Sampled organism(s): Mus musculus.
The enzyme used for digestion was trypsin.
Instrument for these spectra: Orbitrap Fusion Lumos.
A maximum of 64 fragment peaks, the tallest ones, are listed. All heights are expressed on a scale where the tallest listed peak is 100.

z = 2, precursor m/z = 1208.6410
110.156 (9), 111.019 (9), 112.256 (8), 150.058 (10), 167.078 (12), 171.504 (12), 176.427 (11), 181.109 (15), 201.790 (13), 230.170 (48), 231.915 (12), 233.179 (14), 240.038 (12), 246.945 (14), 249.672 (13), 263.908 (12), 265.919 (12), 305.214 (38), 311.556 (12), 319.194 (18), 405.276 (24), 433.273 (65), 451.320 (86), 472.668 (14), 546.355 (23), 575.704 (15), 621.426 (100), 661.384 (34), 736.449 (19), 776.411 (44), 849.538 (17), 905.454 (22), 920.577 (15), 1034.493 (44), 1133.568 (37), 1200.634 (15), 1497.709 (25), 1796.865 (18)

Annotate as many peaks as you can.
y1 +K(tmtpro) 451.32
y3 +GL 621.43
y4 +D 736.45
y5 +L 849.54
y6 +A 920.58
b1 +(tmtpro)-Q 433.27
b2 +L 546.36
b3 +D 661.38
b4 +D 776.41
b5 +E 905.45
b6 +E 1034.49
b7 +V 1133.57
a1 405.28
tag ion 305.21

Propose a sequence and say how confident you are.
(tmtpro)-QLDDEEVSEFALDGLK(tmtpro)
ID confidence: very strong